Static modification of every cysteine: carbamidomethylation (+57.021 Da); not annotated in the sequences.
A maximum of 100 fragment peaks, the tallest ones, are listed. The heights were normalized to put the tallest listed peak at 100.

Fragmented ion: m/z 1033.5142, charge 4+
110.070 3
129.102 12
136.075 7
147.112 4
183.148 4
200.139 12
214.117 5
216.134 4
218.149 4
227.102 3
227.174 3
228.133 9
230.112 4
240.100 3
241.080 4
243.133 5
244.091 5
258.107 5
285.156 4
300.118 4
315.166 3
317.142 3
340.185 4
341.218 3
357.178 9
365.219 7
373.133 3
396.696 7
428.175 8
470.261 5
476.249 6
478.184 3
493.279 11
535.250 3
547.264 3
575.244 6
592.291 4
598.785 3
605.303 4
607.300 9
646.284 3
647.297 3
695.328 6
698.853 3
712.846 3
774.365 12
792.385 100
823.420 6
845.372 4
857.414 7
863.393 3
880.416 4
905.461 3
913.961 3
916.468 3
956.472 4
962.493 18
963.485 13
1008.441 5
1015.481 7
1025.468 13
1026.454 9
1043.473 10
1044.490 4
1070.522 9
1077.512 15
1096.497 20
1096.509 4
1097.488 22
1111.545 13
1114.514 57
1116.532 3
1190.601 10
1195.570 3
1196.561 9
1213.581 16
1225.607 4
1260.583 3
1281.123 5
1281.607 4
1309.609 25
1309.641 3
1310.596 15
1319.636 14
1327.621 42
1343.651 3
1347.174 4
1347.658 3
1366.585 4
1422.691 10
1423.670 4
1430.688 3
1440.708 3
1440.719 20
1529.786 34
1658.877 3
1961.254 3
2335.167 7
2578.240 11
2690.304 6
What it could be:
1. QEPLHSTSYAVNILENISSSESSKPIELDGLPSDQFAK (very strong)
Chemical formula: C180H284N46O65
Precursor mass error: -1.3 ppm
Share of listed intensity explained: 80%
Bond coverage: 24 of 37
Observed mass: 4130.028 Da
Stretches of unproven order: Q1-E2, P3-H5, S6-S8, E15-N16, S18-E21, S22-K24, P25-I26, S33-D34
Fragment matches: 147.112 [y1]; 218.149 [y2]; 365.219 [y3]; 493.279 [y4]; 695.328 [y6]; 792.385 [y7]; 396.696 [y7++]; 905.461 [y8]; 962.493 [y9]; 1077.512 [y10]; 1190.601 [y11]; 1319.636 [y12]; 1529.786 [y14]; 916.468 [y17++]; 1111.545 [y21++]; 2335.167 [y22]; 2578.240 [y24]; 258.107 [b2]; 605.303 [b5]; 880.416 [b8]; 1043.473 [b9]; 1114.514 [b10]; 1213.581 [b11]; 607.300 [b11++]; 1327.621 [b12]; 1440.708 [b13]; 129.102 [y1-H2O]; 200.139 [y2-H2O]; 476.249 [y4-NH3]; 774.365 [y7-H2O]; 1281.123 [y24-NH3++]; 240.100 [b2-H2O]; 241.080 [b2-NH3]; 863.393 [b8-NH3]; 1025.468 [b9-H2O]; 1026.454 [b9-NH3]; 1096.509 [b10-H2O]; 1097.488 [b10-NH3]; 1195.570 [b11-H2O]; 1196.561 [b11-NH3]; 598.785 [b11-NH3++]; 1309.609 [b12-H2O]; 1310.596 [b12-NH3]; 1422.691 [b13-H2O]; 1423.670 [b13-NH3]; 230.112 [a2]; 1015.481 [a9]; 214.117 [internal VN]; 216.134 [internal SK]; 227.102 [internal EP]; 227.174 [internal IL]; 228.133 [internal NI]; 243.133 [internal LE]; 244.091 [internal EN]; 285.156 [internal AVN]; 300.118 [internal PSD]; 315.166 [internal NIS]; 340.185 [internal EPL]; 341.218 [internal NIL]; 357.178 [internal LEN]; 428.175 [internal PSDQ]; 470.261 [internal NILE]; 575.244 [internal PSDQF]; 646.284 [internal PSDQFA]; 110.070 [imm(H)]; 136.075 [imm(Y)]

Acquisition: Proteins were digested with trypsin. MS/MS acquired on Orbitrap Fusion Lumos.